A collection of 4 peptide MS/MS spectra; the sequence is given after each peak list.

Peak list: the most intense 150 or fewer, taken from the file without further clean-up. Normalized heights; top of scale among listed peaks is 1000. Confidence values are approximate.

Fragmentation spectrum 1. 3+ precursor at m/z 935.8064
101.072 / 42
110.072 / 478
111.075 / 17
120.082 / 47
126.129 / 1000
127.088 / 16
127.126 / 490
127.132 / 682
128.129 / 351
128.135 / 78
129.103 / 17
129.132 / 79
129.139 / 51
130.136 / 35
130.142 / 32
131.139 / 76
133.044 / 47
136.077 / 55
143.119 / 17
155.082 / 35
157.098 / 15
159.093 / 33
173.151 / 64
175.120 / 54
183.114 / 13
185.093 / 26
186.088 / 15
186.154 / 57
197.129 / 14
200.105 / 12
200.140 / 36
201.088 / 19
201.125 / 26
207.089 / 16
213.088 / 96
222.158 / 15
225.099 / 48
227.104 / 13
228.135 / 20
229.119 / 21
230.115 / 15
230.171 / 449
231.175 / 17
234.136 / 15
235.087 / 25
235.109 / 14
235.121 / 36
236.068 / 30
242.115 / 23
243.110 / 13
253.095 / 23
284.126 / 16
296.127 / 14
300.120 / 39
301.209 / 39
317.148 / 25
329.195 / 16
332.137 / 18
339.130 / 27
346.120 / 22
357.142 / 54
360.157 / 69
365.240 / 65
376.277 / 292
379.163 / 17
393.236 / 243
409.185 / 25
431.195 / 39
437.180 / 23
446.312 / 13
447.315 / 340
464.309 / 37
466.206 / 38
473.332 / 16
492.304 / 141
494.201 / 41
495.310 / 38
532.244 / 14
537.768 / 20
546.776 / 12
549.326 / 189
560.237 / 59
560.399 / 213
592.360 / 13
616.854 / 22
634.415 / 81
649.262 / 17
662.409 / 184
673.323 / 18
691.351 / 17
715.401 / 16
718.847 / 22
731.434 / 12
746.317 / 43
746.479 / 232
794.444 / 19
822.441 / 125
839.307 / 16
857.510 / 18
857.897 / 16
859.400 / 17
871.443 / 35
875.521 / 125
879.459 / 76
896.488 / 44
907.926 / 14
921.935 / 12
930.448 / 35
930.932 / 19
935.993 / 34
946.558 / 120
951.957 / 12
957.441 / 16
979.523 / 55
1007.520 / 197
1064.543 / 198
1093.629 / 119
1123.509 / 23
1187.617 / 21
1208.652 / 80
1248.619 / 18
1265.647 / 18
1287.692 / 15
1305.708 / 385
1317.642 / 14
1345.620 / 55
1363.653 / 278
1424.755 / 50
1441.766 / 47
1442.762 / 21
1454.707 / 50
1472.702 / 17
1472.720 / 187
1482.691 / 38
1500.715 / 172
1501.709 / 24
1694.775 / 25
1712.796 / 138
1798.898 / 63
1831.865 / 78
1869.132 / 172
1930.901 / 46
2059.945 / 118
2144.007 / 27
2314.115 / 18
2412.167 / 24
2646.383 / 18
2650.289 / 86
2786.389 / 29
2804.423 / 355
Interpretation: [TMT6plex]-YVGIC[Carbamidomethyl]GQGPSDHPDFAEWLAK[TMT6plex], 99%
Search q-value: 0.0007
Peak annotations: 101.072 (Imm-Q), 110.072 (Imm-H), 111.075 (Imm-H+i), 120.082 (Imm-F), 126.129 (tag reporter), 127.088 (GP-CO internal), 127.126 (tag reporter), 127.132 (tag reporter), 128.129 (tag reporter), 128.135 (tag reporter), 129.103 (VG-CO internal), 129.132 (tag reporter), 129.139 (tag reporter), 130.136 (tag reporter), 130.142 (tag reporter), 131.139 (tag reporter), 133.044 (Imm-C(cam)), 136.077 (Imm-Y), 155.082 (GP internal), 157.098 (VG internal), 159.093 (Imm-W), 185.093 (PS internal), 186.088 (GQ internal), 201.088 (AE internal), 213.088 (PD internal), 225.099 (DH-CO internal), 230.171 (whole tag), 231.175 (whole tag+i), 235.121 (HP internal), 242.115 (GPS internal), 243.110 (GQG internal), 253.095 (DH internal), 300.120 (PSD internal), 346.120 (C[Carbamidomethyl]GQ internal), 357.142 (GPSD internal), 360.157 (PDF internal), 365.240 (a1), 376.277 (y1), 393.236 (b1), 431.195 (PDFA internal), 437.180 (PSDH internal), 447.315 (y2), 464.309 (a2), 492.304 (b2), 549.326 (b3), 560.237 (PDFAE internal), 560.399 (y3), 634.415 (a4), 649.262 (PSDHPD internal), 662.409 (b4), 746.317 (PDFAEW internal), 746.479 (y4), 794.444 (a5), 822.441 (b5), 857.510 (y5-H2O), 871.443 (y13^2), 875.521 (y5), 879.459 (b6), 946.558 (y6), 957.441 (b16-NH3^2), 979.523 (a7), 1007.520 (b7), 1064.543 (b8), 1093.629 (y7), 1123.509 (b18^2), 1208.652 (y8), 1248.619 (b10), 1287.692 (y9-H2O), 1305.708 (y9), 1363.653 (b11), 1424.755 (y10-H2O), 1472.720 (a12), 1482.691 (b12-H2O), 1500.715 (b12), 1501.709 (b12+i), 1694.775 (b14-H2O), 1712.796 (b14), 1798.898 (y14), 1930.901 (b16), 2059.945 (b17), 2144.007 (y17), 2314.115 (y19)

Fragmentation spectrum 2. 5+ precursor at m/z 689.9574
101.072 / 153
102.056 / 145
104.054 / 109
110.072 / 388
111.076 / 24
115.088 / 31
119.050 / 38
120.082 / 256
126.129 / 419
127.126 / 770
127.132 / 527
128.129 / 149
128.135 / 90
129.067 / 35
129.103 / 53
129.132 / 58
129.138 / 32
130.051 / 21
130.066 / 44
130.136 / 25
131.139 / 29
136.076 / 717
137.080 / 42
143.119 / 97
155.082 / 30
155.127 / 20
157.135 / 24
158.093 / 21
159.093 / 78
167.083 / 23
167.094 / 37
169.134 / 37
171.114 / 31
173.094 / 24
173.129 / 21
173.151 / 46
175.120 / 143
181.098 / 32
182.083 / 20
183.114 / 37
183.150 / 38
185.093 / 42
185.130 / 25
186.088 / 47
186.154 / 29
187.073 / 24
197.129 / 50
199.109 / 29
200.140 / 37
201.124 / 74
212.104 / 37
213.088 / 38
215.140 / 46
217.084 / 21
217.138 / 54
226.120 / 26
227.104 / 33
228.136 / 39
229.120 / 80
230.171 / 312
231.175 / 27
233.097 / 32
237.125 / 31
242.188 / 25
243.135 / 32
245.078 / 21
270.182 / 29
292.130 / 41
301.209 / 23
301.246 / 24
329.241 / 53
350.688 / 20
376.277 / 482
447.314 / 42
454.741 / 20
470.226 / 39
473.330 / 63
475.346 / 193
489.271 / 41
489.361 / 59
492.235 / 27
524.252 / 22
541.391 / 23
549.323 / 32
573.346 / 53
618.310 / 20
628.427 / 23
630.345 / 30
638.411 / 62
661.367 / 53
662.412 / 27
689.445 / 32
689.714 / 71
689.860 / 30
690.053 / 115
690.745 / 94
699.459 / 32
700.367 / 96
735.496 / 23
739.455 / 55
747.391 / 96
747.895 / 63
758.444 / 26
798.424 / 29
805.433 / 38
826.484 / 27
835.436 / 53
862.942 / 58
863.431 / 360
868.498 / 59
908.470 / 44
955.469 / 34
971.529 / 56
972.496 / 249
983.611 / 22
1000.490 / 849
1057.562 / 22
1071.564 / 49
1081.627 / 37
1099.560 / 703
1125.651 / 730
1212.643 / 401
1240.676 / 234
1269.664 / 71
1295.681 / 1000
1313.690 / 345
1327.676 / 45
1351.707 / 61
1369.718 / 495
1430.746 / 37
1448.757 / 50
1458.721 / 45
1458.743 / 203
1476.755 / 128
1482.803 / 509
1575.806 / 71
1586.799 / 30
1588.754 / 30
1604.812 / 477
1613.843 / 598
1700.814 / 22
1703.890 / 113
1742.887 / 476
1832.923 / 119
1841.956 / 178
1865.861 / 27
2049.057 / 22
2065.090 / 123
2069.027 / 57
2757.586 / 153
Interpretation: [TMT6plex]-VC[Carbamidomethyl]PNYHVLTYQVEMLEDTRETYVK[TMT6plex], 99%
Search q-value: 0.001
Peak annotations: 101.072 (Imm-Q), 102.056 (Imm-E), 104.054 (Imm-M), 110.072 (Imm-H), 111.076 (Imm-H+i), 126.129 (tag reporter), 127.126 (tag reporter), 127.132 (tag reporter), 128.129 (tag reporter), 128.135 (tag reporter), 129.132 (tag reporter), 129.138 (tag reporter), 130.136 (tag reporter), 131.139 (tag reporter), 136.076 (Imm-Y), 137.080 (Imm-Y+i), 197.129 (LT-H2O internal), 200.140 (QV-CO internal), 201.124 (VE-CO internal), 212.104 (PN internal), 215.140 (LT internal), 217.084 (DT internal), 228.136 (QV internal), 229.120 (VE internal), 230.171 (whole tag), 231.175 (whole tag+i), 243.135 (LE internal), 245.078 (ED internal), 292.130 (YQ internal), 301.246 (a1), 329.241 (b1), 376.277 (y1), 475.346 (y2), 489.271 (b2), 492.235 (b6-NH3^2), 638.411 (y3), 700.367 (b4), 739.455 (y4), 798.424 (y11-H2O^2), 835.436 (a5), 862.942 (y12-H2O^2), 863.431 (b5), 868.498 (y5), 972.496 (a6), 1000.490 (b6), 1071.564 (a7), 1099.560 (b7), 1125.651 (y7), 1212.643 (b8), 1240.676 (y8), 1295.681 (b9-H2O), 1313.690 (b9), 1351.707 (y9-H2O), 1369.718 (y9), 1448.757 (a10), 1458.743 (b10-H2O), 1476.755 (b10), 1482.803 (y10), 1586.799 (b11-H2O), 1604.812 (b11), 1613.843 (y11), 1703.890 (b12), 1742.887 (y12), 1832.923 (b13), 1841.956 (y13)

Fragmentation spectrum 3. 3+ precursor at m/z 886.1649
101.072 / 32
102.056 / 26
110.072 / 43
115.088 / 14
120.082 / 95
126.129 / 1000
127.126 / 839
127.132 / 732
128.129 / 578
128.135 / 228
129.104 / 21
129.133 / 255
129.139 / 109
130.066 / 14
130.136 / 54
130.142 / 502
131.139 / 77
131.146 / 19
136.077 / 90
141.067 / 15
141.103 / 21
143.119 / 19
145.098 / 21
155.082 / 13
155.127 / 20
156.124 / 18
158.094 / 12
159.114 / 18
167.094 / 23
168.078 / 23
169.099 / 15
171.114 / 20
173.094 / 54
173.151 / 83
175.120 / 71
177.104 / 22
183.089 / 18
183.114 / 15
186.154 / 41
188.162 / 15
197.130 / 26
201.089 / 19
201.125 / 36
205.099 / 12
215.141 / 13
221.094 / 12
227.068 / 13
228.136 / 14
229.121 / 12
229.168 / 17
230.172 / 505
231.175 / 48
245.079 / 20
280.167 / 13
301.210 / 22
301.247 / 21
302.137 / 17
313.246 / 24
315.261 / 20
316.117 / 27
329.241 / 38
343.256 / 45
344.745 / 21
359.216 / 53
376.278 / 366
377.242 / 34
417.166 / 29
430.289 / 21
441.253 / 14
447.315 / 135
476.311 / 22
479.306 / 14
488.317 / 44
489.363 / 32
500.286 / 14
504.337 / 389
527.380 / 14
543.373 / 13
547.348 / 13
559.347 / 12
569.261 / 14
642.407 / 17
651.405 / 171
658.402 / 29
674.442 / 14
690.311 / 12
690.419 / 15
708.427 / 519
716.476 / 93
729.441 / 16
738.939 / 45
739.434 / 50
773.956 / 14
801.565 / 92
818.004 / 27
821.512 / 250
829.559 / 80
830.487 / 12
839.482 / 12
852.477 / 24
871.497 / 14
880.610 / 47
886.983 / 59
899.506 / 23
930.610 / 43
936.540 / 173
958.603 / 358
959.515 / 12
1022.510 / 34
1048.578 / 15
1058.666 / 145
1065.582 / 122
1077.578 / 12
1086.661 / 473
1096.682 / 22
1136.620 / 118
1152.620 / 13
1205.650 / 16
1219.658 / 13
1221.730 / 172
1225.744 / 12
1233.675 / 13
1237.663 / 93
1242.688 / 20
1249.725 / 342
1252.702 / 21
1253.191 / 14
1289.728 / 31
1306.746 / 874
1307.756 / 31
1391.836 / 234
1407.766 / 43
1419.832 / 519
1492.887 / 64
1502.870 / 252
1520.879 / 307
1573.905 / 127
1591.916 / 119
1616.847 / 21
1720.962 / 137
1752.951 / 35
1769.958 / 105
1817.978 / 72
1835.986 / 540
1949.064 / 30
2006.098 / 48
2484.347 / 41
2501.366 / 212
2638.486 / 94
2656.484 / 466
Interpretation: [TMT6plex]-EK[TMT6plex]IEQYGLTAEDLGFGAK[TMT6plex], 99%
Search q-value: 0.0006
Peak annotations: 101.072 (Imm-Q), 102.056 (Imm-E), 120.082 (Imm-F), 126.129 (tag reporter), 127.126 (tag reporter), 127.132 (tag reporter), 128.129 (tag reporter), 128.135 (tag reporter), 129.133 (tag reporter), 129.139 (tag reporter), 130.136 (tag reporter), 130.142 (tag reporter), 131.139 (tag reporter), 131.146 (tag reporter), 136.077 (Imm-Y), 143.119 (GL-CO internal), 145.098 (TA-CO internal), 155.082 (TA-H2O internal), 171.114 (GL internal), 173.094 (TA internal), 177.104 (GF-CO internal), 197.130 (LT-H2O internal), 201.089 (AE internal), 201.125 (DL-CO internal), 205.099 (GF internal), 215.141 (LT internal), 221.094 (YG internal), 227.068 (ED-H2O internal), 229.121 (DL internal), 230.172 (whole tag), 231.175 (whole tag+i), 245.079 (ED internal), 302.137 (TAE internal), 316.117 (AED internal), 359.216 (b1), 376.278 (y1), 417.166 (TAED internal), 430.289 (y2-NH3), 447.315 (y2), 504.337 (y3), 651.405 (y4), 708.427 (y5), 716.476 (b2), 801.565 (a3), 821.512 (y6), 829.559 (b3), 852.477 (b11-NH3^2), 930.610 (a4), 936.540 (y7), 958.603 (b4), 1058.666 (a5), 1065.582 (y8), 1086.661 (b5), 1136.620 (y9), 1219.658 (y10-H2O), 1221.730 (a6), 1237.663 (y10), 1249.725 (b6), 1289.728 (b7-NH3), 1306.746 (b7), 1307.756 (b7+i), 1391.836 (a8), 1407.766 (y12), 1419.832 (b8), 1492.887 (a9), 1502.870 (b9-H2O), 1520.879 (b9), 1573.905 (b10-H2O), 1591.916 (b10), 1720.962 (b11), 1817.978 (b12-H2O), 1835.986 (b12), 1949.064 (b13), 2006.098 (b14), 2656.484 (p)

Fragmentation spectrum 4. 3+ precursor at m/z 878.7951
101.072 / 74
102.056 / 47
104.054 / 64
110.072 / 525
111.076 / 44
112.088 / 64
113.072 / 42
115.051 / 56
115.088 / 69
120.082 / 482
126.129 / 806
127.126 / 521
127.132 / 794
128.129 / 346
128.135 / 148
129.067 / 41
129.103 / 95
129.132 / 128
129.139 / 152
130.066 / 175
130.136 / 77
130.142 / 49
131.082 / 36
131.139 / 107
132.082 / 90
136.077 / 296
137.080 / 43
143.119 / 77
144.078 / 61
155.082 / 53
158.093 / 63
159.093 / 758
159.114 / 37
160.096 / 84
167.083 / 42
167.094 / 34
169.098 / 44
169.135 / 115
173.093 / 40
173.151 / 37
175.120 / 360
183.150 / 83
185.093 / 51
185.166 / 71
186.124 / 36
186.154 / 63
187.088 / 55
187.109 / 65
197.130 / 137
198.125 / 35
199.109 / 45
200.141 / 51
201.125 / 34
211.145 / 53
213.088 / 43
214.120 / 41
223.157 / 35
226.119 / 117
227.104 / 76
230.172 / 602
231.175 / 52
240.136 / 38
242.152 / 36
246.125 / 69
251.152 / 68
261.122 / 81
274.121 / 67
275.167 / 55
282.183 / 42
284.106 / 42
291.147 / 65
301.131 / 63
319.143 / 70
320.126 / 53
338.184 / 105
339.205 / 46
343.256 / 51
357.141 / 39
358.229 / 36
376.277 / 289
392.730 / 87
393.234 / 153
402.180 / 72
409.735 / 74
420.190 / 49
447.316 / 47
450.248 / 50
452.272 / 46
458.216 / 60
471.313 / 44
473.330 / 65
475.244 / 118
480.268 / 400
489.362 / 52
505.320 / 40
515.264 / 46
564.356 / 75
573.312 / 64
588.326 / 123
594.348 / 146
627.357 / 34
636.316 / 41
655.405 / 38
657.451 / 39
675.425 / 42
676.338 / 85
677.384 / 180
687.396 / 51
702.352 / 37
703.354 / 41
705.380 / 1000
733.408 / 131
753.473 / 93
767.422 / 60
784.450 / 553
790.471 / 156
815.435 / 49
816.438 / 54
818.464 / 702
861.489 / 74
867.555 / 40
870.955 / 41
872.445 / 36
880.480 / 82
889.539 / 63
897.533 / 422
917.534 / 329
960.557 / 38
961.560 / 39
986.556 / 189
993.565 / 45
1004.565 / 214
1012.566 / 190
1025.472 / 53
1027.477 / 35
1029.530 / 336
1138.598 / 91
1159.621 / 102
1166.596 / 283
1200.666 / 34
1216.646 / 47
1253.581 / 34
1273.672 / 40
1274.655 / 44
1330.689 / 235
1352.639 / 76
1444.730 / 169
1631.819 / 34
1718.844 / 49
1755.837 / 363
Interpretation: [TMT6plex]-YSPQLVSWNGGGFDLPVLHYR, 99%
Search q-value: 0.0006
Peak annotations: 101.072 (Imm-Q), 110.072 (Imm-H), 111.076 (Imm-H+i), 112.088 (Imm-R-NH3), 115.051 (GG internal), 120.082 (Imm-F), 126.129 (tag reporter), 127.126 (tag reporter), 127.132 (tag reporter), 128.129 (tag reporter), 128.135 (tag reporter), 129.132 (tag reporter), 129.139 (tag reporter), 130.136 (tag reporter), 130.142 (tag reporter), 131.139 (tag reporter), 136.077 (Imm-Y), 137.080 (Imm-Y+i), 158.093 (y1-NH3), 159.093 (Imm-W), 159.114 (VS-CO internal), 160.096 (Imm-W+i), 167.083 (SP-H2O internal), 169.098 (VS-H2O internal), 169.135 (PV-CO internal), 175.120 (y1), 183.150 (LP-CO internal), 185.093 (SP internal), 187.109 (VS internal), 197.130 (PV internal), 198.125 (PQ-CO internal), 211.145 (LP internal), 223.157 (LH-CO internal), 226.119 (PQ internal), 230.172 (whole tag), 231.175 (whole tag+i), 242.152 (QL internal), 246.125 (SW-CO internal), 251.152 (LH internal), 274.121 (SW internal), 301.131 (WN internal), 319.143 (GGGF internal), 320.126 (GFD internal), 338.184 (y2), 339.205 (PQL internal), 392.730 (y6^2), 393.234 (b1), 452.272 (a2), 458.216 (y3-NH3), 475.244 (y3), 480.268 (b2), 588.326 (y4), 677.384 (a4), 687.396 (y5), 705.380 (b4), 767.422 (y6-NH3), 784.450 (y6), 790.471 (a5), 818.464 (b5), 889.539 (a6), 897.533 (y7), 917.534 (b6), 986.556 (b7-H2O), 1004.565 (b7), 1012.566 (y8), 1029.530 (y18^2), 1159.621 (y9), 1216.646 (y10), 1273.672 (y11), 1330.689 (y12), 1444.730 (y13)

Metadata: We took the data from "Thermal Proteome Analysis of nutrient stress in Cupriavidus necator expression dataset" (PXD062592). Sample: Cupriavidus necator H16. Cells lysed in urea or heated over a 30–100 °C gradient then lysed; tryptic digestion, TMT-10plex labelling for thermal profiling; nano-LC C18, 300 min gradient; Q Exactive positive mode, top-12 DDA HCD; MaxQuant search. Protease used: trypsin. Mass spectrometer: Q Exactive. Charge deconvolution was applied to those fragments whose charge was readable.